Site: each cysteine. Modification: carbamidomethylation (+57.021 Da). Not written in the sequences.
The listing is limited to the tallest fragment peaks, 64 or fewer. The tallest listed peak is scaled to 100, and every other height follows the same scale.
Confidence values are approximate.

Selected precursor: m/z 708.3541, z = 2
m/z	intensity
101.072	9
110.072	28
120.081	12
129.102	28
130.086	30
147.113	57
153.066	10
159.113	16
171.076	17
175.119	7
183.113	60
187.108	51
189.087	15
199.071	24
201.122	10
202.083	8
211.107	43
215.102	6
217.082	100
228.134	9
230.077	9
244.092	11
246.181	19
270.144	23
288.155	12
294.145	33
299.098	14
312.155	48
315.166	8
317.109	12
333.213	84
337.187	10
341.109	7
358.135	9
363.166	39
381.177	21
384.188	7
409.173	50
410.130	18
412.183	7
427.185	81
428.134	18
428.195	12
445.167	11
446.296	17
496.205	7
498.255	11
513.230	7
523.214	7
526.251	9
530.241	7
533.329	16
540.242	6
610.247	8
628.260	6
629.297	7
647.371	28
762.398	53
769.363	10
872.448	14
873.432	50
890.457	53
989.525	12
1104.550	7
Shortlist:
- [Gln->pyro-Glu]-QVTDVQDNSISVK (almost certain, 99%)
Mass error: -0.2 ppm
Share of listed intensity explained: 81%
Source protein: Fibronectin (FN1, P02751)
Order taken from the database: Q1-V2
Annotated peaks:
ion	m/z
internal TD	217.082
y3	333.213
b4	427.185
a2	183.113
y1	147.113
y8	890.457
y7	762.398
internal SV	187.108
y8-NH3	873.432
b4-H2O	409.173
b3	312.155
b2	211.107
b3-H2O	294.145
y1-NH3	130.086
y1-H2O	129.102
y6	647.371
internal TD-H2O	199.071
internal SIS-H2O	270.144
y2	246.181
y4	446.296
y5	533.329
internal SV-CO	159.113
internal TD-CO	189.087
internal DNS-H2O	299.098
y8-H2O	872.448
internal DNS	317.109
y9	989.525
internal SIS	288.155
internal QDNS	445.167
a5	498.255
internal QD	244.092
internal VT	201.122
imm. Q	101.072
internal DN	230.077
internal VQ	228.134
internal QDN	358.135
b5	526.251
internal NSI	315.166
internal NS	202.083
y10	1104.550
internal DV	215.102

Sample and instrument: The biological source of the sample is Homo sapiens. Cell supernatant (secreted proteins) digested for bottom-up label-free proteomics; data-dependent LC-MS/MS on a Q Exactive Orbitrap; MaxQuant identification and label-free quantification. The sample: strain: normal human dermal fibroblasts (primary); material: cell culture supernatant (secreted proteins); treatment: untreated control; method: label-free DDA, Q Exactive. Method used for fragmentation: HCD.